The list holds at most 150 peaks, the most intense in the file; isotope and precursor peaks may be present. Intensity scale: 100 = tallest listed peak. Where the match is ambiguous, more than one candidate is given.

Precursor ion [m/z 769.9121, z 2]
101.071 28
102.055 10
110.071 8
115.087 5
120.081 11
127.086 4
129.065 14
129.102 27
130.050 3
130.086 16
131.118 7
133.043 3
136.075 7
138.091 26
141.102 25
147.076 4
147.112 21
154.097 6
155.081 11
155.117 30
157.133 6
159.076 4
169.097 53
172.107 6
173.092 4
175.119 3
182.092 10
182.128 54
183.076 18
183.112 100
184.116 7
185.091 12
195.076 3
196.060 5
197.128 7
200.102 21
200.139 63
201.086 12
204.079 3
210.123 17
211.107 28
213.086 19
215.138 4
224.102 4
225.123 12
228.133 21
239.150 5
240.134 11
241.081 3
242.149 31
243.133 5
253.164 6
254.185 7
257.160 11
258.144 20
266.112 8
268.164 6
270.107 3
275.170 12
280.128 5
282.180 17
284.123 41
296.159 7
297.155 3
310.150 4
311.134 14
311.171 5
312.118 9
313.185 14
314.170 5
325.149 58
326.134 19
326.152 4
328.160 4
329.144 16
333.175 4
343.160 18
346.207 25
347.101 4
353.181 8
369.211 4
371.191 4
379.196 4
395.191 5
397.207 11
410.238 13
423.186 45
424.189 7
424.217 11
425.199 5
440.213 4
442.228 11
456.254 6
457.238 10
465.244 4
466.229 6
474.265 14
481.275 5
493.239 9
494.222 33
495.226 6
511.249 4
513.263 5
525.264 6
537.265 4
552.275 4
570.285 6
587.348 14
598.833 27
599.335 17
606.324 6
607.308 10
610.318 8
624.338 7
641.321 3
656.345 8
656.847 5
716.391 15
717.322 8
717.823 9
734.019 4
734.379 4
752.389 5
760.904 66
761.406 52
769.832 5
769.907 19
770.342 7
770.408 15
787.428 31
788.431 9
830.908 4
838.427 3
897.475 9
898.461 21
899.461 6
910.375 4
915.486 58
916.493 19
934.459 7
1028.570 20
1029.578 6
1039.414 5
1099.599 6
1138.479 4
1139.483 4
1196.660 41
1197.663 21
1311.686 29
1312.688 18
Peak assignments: 147.112 y1 | 275.170 y2 | 346.207 y3 | 474.265 y4 | 587.348 y5 | 716.391 y6 | 787.428 y7 | 915.486 y8 | 1028.570 y9 | 1099.599 y10 | 1196.660 y11 | 598.833 y11 2+ | 1311.686 y12 | 656.345 y12 2+ | 228.133 b2 | 343.160 b3 | 440.213 b4 | 511.249 b5 | 624.338 b6 | 752.389 b7 | 129.102 y1-H2O | 130.086 y1-NH3 | 257.160 y2-H2O | 258.144 y2-NH3 | 456.254 y4-H2O | 457.238 y4-NH3 | 897.475 y8-H2O | 898.461 y8-NH3 | 210.123 b2-H2O | 211.107 b2-NH3 | 325.149 b3-H2O | 326.134 b3-NH3 | 423.186 b4-NH3 | 493.239 b5-H2O | 494.222 b5-NH3 | 606.324 b6-H2O | 607.308 b6-NH3 | 734.379 b7-H2O | 934.459 b9-H2O | 101.071 a1 | 200.139 a2 | 760.904 precursor-H2O 2+ | 769.907 precursor 2+ | 141.102 int(PA-CO) | 169.097 int(PA) | 172.107 int(QA-CO) | 173.092 int(AE-CO) | 183.076 int(AE-H2O) | 185.091 int(DP-CO) | 200.102 int(QA) | 201.086 int(AE) | 213.086 int(DP) | 215.138 int(EL-CO) | 225.123 int(EL-H2O) | 242.149 int(IQ) | 243.133 int(EL) | 282.180 int(PAI) | 284.123 int(DPA) | 296.159 int(AEL-H2O) | 311.134 int(QAE-H2O) | 313.185 int(AIQ) | 314.170 int(AEL) | 328.160 int(QAQ) | 329.144 int(QAE) | 353.181 int(ELQ-H2O) | 371.191 int(ELQ) | 397.207 int(DPAI) | 410.238 int(PAIQ) | 442.228 int(IQAE) | 481.275 int(PAIQA) | 610.318 int(PAIQAE) | 102.055 imm E | 326.152 b3-H2O iso1 | 424.189 b4-NH3 iso1 | 495.226 b5-NH3 iso1 | 599.335 y11 2+ iso1 | 656.847 y12 2+ iso1 | 761.406 precursor-H2O 2+ iso1 | 770.408 precursor 2+ iso1 | 788.431 y7 iso1 | 899.461 y8-NH3 iso1 | 916.493 y8 iso1 | 1029.578 y9 iso1 | 1197.663 y11 iso1 | 1312.688 y12 iso1
Match: QVDPAIQAELQAQK - 99%
Mods: none
Precursor mass error: -0.2 ppm
Explained intensity: 73%
Bond coverage: 12 of 13
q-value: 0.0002
Order taken from the database: Q1-V2

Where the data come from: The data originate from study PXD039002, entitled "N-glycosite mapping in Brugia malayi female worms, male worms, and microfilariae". The sample analysed here came from Brugia malayi. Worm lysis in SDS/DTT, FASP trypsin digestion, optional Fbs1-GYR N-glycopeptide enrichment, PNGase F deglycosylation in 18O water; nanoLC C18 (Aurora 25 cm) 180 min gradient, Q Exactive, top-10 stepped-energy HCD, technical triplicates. Proteolysis was carried out with trypsin. Mass spectrometer Q Exactive, fragmentation HCD.